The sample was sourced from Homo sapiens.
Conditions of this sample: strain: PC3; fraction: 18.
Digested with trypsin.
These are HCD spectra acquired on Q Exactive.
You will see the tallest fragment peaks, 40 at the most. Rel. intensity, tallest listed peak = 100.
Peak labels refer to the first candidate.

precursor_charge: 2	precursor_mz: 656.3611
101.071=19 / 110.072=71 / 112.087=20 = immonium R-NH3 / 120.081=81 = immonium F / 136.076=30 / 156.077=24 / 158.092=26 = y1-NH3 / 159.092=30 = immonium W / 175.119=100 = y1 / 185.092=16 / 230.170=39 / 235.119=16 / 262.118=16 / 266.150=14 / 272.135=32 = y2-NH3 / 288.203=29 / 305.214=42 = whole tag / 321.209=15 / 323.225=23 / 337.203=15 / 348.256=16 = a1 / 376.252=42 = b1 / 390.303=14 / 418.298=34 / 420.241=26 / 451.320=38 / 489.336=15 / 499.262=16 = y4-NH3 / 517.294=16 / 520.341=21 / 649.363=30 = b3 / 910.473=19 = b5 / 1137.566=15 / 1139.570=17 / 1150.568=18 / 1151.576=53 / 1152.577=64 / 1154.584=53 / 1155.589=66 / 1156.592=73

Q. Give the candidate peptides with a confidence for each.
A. [+304.2071]-AWSFNINR [confident]

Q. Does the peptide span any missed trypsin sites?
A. No.